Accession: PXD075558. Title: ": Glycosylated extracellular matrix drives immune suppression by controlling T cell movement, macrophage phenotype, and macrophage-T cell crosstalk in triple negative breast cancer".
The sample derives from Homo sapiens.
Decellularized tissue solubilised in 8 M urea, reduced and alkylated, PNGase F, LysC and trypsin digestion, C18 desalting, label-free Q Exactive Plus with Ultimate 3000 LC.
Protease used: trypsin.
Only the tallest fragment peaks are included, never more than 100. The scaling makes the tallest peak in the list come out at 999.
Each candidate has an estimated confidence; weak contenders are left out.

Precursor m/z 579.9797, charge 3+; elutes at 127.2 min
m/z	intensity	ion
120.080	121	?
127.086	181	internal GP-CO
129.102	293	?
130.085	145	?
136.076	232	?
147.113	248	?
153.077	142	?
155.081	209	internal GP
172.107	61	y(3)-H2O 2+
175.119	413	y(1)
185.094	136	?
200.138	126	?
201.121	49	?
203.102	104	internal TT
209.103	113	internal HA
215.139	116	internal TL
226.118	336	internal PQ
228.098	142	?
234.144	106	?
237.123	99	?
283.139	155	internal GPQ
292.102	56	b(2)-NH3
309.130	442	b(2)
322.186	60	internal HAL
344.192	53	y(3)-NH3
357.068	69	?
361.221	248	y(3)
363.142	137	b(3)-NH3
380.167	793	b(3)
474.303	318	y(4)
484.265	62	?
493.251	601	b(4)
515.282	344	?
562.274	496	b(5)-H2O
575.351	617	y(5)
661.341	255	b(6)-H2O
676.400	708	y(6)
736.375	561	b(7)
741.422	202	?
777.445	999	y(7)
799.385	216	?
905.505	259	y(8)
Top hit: (+43.01)-QHALSVGPQTTTLSVR (confidence 90%)
Elemental formula: C73H124N24O25
Monoisotopic mass: 1736.9169 Da
Error: +0.2 ppm
Explained intensity: 75%
Backbone bonds with an ion: 11 of 15
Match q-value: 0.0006
Protein match: Collagen alpha-1(XII) chain (COL12A1, Q99715)
Order taken from the database: Q1-H2, S5-G7, S14-V15